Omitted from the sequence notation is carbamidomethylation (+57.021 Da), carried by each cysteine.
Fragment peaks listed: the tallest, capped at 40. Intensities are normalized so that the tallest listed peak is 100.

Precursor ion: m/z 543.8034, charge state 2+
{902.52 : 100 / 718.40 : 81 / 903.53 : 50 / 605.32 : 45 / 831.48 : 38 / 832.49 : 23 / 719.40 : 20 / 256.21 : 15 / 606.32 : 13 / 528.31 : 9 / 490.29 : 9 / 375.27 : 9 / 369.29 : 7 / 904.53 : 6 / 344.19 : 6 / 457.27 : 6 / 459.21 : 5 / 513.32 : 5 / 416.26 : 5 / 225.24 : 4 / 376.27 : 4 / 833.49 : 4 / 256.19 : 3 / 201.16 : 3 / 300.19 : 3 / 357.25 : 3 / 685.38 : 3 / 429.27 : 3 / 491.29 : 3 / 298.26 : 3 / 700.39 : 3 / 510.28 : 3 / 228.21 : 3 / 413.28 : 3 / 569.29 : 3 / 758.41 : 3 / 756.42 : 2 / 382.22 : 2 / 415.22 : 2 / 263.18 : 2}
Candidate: AIALLDDLDK, probability 0.99
Modifications: none
Formula: C48H83N11O17
Calculated mass: 1085.5968 Da
Precursor error: -4.2 ppm
Intensity explained: 83%
Bonds covered: 6 of 9
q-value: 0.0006
Source protein: Nucleolar protein 58 (NOP58, Q12499)
Protein's organism: Saccharomyces cerevisiae
Peptide ends: one end was not made by the enzyme
Residues the ladder does not order: A1-I2, L8-K10
Marked peaks:
{902.52 : 100 (y8) / 718.40 : 81 (y6) / 903.53 : 50 (y8 M+1) / 605.32 : 45 (y5) / 831.48 : 38 (y7) / 832.49 : 23 (y7 M+1) / 719.40 : 20 (y6 M+1) / 256.21 : 15 (b3) / 606.32 : 13 (y5 M+1) / 528.31 : 9 (?) / 490.29 : 9 (y4) / 375.27 : 9 (y3) / 369.29 : 7 (b4) / 904.53 : 6 (?) / 344.19 : 6 (?) / 457.27 : 6 (?) / 459.21 : 5 (?) / 513.32 : 5 (?) / 416.26 : 5 (y7 2+) / 225.24 : 4 (?) / 376.27 : 4 (?) / 833.49 : 4 (?) / 256.19 : 3 (?) / 201.16 : 3 (?) / 300.19 : 3 (?) / 357.25 : 3 (y3-H2O) / 685.38 : 3 (?) / 429.27 : 3 (?) / 491.29 : 3 (y4 M+1) / 298.26 : 3 (?) / 700.39 : 3 (y6-H2O) / 510.28 : 3 (?) / 228.21 : 3 (a3) / 413.28 : 3 (?) / 569.29 : 3 (?) / 758.41 : 3 (?) / 756.42 : 2 (?) / 382.22 : 2 (?) / 415.22 : 2 (?) / 263.18 : 2 (?)}

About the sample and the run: The analysed material came from Saccharomyces cerevisiae. Sample conditions: strain: BY4741; material: isolated vacuoles; genotype: wild type; time: stationary phase. Enzyme used for proteolysis: trypsin. Expect fragment mass errors of up to 0.5 m/z.